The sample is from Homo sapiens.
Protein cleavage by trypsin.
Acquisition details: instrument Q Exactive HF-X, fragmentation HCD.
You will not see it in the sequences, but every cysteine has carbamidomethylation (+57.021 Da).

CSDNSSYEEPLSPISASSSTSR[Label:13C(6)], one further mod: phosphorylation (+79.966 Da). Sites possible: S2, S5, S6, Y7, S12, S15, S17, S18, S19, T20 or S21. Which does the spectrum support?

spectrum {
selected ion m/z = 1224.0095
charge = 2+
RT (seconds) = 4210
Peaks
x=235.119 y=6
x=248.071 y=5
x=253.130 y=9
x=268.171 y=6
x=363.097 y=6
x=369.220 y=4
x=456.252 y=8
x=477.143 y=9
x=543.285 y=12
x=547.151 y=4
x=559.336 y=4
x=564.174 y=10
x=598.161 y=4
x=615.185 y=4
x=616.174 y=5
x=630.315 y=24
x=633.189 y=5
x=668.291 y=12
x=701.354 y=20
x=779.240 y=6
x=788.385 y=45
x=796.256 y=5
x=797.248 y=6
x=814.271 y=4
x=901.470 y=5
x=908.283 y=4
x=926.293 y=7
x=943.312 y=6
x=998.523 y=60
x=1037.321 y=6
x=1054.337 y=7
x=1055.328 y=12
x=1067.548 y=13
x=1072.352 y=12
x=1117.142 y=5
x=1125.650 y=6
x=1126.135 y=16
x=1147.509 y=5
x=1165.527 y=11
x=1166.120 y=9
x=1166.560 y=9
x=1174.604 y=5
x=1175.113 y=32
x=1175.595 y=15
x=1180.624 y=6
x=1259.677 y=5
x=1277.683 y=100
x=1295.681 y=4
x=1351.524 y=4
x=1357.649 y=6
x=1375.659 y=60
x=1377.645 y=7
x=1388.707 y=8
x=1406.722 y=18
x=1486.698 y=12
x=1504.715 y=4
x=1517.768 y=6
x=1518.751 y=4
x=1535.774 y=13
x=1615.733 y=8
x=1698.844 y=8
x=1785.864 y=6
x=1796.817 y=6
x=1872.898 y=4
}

Supporting ion data: y8 at 788.385, y9 at 901.470 and y10 at 998.523. Fit: S12, not S15. S12, not Y7, is consistent with b9 at 1072.352, y11 at 1165.527 and y13 at 1375.659. A modification at S12 accounts for y6 at 630.315, y8 at 788.385 and y10 at 998.523, whereas one at S17 does not. The modified site is S12, giving CSDNSSYEEPLS[Phospho]PISASSSTSR[Label:13C(6)].

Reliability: almost certain
Ions assigned: b2 (248.071); y2 (268.171); b3 (363.097); y3 (369.220); y4 (456.252); b4 (477.143); y5 (543.285); b5-NH3 (547.151); b5 (564.174); y6 (630.315); b6-H2O (633.189); y7 (701.354); y8 (788.385); b7-H2O (796.256); b7-NH3 (797.248); b7 (814.271); y9 (901.470); b8-NH3 (926.293); b8 (943.312); y10 (998.523); b9-H2O (1054.337); b9-NH3 (1055.328); y11-H3PO4 (1067.548); b9 (1072.352); y11-H2O (1147.509); y11 (1165.527); y12-H3PO4 (1180.624); y13-H3PO4 (1277.683); b12-H3PO4 (1351.524); y13-H2O (1357.649); y13 (1375.659); y14-H3PO4 (1406.722); y14-H2O (1486.698); y14 (1504.715); y15-H3PO4 (1535.774); y15-H2O (1615.733); y16-H3PO4 (1698.844); y17-H3PO4 (1785.864); y16 (1796.817); y18-H3PO4 (1872.898)